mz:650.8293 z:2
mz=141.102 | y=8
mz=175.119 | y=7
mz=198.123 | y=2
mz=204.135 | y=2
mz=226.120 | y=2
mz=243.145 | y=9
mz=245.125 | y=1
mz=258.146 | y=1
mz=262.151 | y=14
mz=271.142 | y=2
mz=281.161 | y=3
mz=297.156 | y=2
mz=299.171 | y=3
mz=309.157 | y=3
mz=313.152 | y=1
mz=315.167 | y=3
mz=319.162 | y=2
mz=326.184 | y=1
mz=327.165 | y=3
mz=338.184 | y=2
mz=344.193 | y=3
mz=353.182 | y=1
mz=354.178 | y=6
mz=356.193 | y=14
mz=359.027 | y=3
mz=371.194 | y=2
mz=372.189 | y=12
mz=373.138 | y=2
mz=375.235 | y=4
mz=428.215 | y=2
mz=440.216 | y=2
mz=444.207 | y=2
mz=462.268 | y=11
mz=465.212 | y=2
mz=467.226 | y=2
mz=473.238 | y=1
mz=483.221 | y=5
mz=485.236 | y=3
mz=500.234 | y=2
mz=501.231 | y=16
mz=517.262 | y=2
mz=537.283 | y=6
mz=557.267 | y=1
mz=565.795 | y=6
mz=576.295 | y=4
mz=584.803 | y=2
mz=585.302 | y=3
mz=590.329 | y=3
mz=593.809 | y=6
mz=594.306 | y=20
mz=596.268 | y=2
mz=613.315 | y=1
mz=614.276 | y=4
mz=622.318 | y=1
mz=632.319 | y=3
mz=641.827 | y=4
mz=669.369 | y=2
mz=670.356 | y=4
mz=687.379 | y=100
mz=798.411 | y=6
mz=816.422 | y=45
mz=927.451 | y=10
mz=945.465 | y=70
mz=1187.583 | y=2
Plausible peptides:
1. (ac)-AK(gg)EEPQSISR, probability 0.99
PTMs: acetylation on the N-terminus and a diglycine remnant of ubiquitin on K2; Monoisotopic mass: 1299.6419 Da; Error: +1.7 ppm; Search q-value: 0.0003; Protein's organism: Homo sapiens
Ions assigned:
mz=141.102 | y=8 | label=none
mz=175.119 | y=7 | label=y1+
mz=198.123 | y=2 | label=int(PQ-CO)
mz=204.135 | y=2 | label=none
mz=226.120 | y=2 | label=int(PQ)
mz=243.145 | y=9 | label=none
mz=245.125 | y=1 | label=y2-NH3+
mz=258.146 | y=1 | label=none
mz=262.151 | y=14 | label=y2+
mz=271.142 | y=2 | label=none
mz=281.161 | y=3 | label=none
mz=297.156 | y=2 | label=none
mz=299.171 | y=3 | label=none
mz=309.157 | y=3 | label=none
mz=313.152 | y=1 | label=int(PQS)
mz=315.167 | y=3 | label=none
mz=319.162 | y=2 | label=none
mz=326.184 | y=1 | label=none
mz=327.165 | y=3 | label=none
mz=338.184 | y=2 | label=b2-H2O+
mz=344.193 | y=3 | label=y6++
mz=353.182 | y=1 | label=none
mz=354.178 | y=6 | label=int(K(gg)E-H2O)
mz=356.193 | y=14 | label=b2+
mz=359.027 | y=3 | label=none
mz=371.194 | y=2 | label=none
mz=372.189 | y=12 | label=int(K(gg)E)
mz=373.138 | y=2 | label=none
mz=375.235 | y=4 | label=y3+
mz=428.215 | y=2 | label=none
mz=440.216 | y=2 | label=none
mz=444.207 | y=2 | label=none
mz=462.268 | y=11 | label=y4+
mz=465.212 | y=2 | label=none
mz=467.226 | y=2 | label=b3-H2O+
mz=473.238 | y=1 | label=y8++
mz=483.221 | y=5 | label=int(K(gg)EE-H2O)
mz=485.236 | y=3 | label=b3+
mz=500.234 | y=2 | label=none
mz=501.231 | y=16 | label=int(K(gg)EE)
mz=517.262 | y=2 | label=none
mz=537.283 | y=6 | label=none
mz=557.267 | y=1 | label=none
mz=565.795 | y=6 | label=none
mz=576.295 | y=4 | label=none
mz=584.803 | y=2 | label=none
mz=585.302 | y=3 | label=y9-H2O++
mz=590.329 | y=3 | label=y5+
mz=593.809 | y=6 | label=none
mz=594.306 | y=20 | label=y9++
mz=596.268 | y=2 | label=b4-H2O+
mz=613.315 | y=1 | label=none
mz=614.276 | y=4 | label=b4+
mz=622.318 | y=1 | label=none
mz=632.319 | y=3 | label=none
mz=641.827 | y=4 | label=precursor-H2O++
mz=669.369 | y=2 | label=y6-H2O+
mz=670.356 | y=4 | label=y6-NH3+
mz=687.379 | y=100 | label=y6+
mz=798.411 | y=6 | label=y7-H2O+
mz=816.422 | y=45 | label=y7+
mz=927.451 | y=10 | label=y8-H2O+
mz=945.465 | y=70 | label=y8+
mz=1187.583 | y=2 | label=none

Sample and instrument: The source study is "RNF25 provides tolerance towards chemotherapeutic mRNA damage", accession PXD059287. In terms of species, the sample is from Homo sapiens. Experimental condition: strain: HAP1; material: cells; dose: 5 µM; time: 4 hours; extract: diGly (ubiquitin remnant) peptide enrichment. Proteins were proteolysed with trypsin. Spectra were acquired by HCD fragmentation; the instrument was Q Exactive Plus.